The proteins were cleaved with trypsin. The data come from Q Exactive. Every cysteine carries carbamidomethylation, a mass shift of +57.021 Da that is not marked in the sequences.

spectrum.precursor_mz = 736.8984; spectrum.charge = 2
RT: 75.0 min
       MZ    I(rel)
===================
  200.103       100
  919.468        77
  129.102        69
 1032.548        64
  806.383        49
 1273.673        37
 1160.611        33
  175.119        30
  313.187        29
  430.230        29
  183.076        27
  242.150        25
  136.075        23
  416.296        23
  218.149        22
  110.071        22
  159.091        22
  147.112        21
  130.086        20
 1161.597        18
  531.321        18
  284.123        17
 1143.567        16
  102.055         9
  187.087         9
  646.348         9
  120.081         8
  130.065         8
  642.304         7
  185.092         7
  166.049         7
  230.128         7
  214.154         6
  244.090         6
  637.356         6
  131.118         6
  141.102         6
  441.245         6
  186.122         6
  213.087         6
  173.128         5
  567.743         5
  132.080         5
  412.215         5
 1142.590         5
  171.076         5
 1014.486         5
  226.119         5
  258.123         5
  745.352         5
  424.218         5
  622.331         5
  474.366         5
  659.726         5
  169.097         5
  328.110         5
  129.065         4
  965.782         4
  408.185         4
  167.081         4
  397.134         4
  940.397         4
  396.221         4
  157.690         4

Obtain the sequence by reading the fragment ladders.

Converting the precursor at m/z 736.8984 (2+) to neutral mass gives 1471.782 Da.

Series: y; read from: C-terminus; start: water plus a proton (19.018):
y1 175.119: +156.101 = R
y3 416.296: +241.177 = possibly K + L/I (order not shown)
y4 531.321: +115.025 = D
y5 646.348: +115.027 = D
y6 806.383: +160.035 = C(+57.02)
y7 919.468: +113.085 = L/I
y8 1032.548: +113.080 = L/I
y9 1160.611: +128.063 = Q
Last y ion to MH+: 312.18 = a gap (residues unknown)

b series, read from the N-terminus, starting from a proton (1.007):
b2 200.103: +199.096 = possibly A + Q (order not shown)
b3 313.187: +113.084 = L/I
b4 441.245: +128.058 = Q

Sequence with mass gaps: <gap 199.096>LQLLCDD<gap 241.177>R. Mass does not tell L from I, so L stands for either.

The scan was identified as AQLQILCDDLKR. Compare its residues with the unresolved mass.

Gap 199.096 -> AQ (199.096)
Gap 241.177 -> LK (241.179)
The peptide's calculated mass is 1471.782 Da.

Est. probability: 99%
Peak labels: 175.12 y1; 183.08 b2-NH3; 200.10 b2; 214.15 QL-CO internal; 242.15 QL internal; 313.19 b3; 416.30 y3; 424.22 b4-NH3; 441.25 b4; 531.32 y4; 637.36 y10++; 646.35 y5; 806.38 y6; 919.47 y7; 1032.55 y8; 1142.59 y9-H2O; 1143.57 y9-NH3; 1160.61 y9